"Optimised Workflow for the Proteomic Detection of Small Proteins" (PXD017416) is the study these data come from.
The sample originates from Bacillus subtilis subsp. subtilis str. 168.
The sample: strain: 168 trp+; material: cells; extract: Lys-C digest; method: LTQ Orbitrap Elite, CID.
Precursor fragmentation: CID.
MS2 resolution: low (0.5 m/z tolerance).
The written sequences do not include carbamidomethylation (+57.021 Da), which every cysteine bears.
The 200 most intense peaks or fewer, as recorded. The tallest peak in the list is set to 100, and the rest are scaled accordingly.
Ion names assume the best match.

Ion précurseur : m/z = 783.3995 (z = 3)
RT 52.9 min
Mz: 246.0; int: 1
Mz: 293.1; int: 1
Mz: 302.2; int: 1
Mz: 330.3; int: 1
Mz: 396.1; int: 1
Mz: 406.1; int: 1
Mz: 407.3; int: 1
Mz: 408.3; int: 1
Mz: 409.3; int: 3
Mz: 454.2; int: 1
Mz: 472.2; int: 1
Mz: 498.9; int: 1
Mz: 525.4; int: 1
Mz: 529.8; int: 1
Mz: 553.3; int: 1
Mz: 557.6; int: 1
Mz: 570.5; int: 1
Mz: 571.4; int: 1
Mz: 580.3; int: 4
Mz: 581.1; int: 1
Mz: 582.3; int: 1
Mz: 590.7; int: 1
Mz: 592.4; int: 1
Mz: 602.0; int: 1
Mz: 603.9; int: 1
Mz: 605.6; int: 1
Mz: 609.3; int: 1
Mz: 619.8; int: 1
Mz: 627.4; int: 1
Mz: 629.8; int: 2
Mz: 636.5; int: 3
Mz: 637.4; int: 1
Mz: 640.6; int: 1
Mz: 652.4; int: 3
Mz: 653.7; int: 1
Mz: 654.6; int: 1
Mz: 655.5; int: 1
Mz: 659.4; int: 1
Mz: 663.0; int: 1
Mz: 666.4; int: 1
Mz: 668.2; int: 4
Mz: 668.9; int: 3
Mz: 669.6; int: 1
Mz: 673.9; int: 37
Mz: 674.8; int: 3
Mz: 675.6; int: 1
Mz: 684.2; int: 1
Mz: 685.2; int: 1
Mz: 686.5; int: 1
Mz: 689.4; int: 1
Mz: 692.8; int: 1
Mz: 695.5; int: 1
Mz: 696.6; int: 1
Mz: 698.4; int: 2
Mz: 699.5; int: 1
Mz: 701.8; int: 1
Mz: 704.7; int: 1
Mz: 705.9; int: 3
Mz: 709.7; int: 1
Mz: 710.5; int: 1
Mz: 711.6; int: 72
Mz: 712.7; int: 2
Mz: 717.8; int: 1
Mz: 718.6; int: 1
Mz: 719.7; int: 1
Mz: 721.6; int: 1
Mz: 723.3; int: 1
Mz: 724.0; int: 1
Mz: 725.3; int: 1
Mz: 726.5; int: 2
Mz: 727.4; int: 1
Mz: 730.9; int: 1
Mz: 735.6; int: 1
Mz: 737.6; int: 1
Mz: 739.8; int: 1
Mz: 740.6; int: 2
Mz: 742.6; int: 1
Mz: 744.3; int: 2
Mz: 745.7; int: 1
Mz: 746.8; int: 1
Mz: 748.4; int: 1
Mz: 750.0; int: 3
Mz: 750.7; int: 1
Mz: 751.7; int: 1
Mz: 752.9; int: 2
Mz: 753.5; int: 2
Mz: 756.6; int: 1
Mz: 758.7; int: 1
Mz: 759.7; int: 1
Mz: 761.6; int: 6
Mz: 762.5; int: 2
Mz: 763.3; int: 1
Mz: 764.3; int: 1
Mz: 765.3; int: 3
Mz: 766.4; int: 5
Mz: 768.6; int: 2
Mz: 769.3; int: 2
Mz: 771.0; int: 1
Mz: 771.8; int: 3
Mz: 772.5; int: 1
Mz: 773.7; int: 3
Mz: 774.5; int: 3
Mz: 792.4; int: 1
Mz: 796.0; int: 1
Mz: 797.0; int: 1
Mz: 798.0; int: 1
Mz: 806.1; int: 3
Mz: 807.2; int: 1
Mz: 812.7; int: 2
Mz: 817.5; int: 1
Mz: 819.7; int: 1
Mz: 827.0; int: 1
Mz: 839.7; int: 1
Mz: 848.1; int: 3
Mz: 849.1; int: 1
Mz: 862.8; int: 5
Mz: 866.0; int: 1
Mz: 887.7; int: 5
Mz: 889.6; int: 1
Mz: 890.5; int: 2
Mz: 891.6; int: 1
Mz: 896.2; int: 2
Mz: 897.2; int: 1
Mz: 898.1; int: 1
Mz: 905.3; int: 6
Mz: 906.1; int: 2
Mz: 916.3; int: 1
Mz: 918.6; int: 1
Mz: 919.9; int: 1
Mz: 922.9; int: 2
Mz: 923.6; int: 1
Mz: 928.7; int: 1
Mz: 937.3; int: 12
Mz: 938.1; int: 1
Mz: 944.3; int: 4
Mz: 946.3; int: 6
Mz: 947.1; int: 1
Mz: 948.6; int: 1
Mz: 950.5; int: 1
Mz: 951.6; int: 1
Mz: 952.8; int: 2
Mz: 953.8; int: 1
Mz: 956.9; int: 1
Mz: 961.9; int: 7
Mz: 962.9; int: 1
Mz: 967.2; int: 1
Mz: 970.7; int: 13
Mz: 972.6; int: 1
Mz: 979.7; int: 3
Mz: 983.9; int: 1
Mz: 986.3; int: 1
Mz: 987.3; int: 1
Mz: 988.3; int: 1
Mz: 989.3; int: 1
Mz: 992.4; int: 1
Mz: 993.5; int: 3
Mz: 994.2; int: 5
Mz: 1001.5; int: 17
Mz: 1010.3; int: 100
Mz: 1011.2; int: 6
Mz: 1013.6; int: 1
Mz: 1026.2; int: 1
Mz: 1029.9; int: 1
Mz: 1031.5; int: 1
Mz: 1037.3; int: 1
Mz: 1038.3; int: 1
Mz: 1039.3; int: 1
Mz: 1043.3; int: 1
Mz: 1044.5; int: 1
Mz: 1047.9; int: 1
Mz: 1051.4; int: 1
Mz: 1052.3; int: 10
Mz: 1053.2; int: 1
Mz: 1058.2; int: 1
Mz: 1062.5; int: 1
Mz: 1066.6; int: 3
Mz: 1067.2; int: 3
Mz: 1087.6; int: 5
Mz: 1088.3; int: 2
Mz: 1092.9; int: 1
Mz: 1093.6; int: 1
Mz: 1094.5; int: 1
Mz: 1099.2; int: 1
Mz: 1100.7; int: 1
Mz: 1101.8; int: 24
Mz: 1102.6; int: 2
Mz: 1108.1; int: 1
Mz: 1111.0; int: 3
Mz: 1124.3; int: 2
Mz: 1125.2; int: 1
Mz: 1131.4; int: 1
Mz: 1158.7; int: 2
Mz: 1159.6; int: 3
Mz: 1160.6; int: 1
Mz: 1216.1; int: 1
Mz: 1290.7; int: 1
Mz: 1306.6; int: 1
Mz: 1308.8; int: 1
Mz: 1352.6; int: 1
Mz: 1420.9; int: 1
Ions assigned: 668.9 (y11^2+), 812.7 (y14^2+), 848.1 (y15^2+), 1010.3 (y18^2+), 673.9 (y18^3+), 1066.6 (y19^2+), 711.6 (y19^3+), 970.7 (b18^2+), 1101.8 (b20^2+), 636.5 (b6-H2O), 1052.3 (b19^2+ or y9), 637.4 (b6-H2O isotope)
Best match: TDIPLNATGERQARETGEYVK
Posterior probability: 0.99
PTMs: none
Explained intensity: 50%
Protein: Uncharacterized phosphatase PhoE (phoE, O07617)
Species: Bacillus subtilis
Measured neutral mass: 2347.177 Da
Order not shown by the fragments: T1-D2, P4-N6, T8-E10, R11-E18, Y19-V20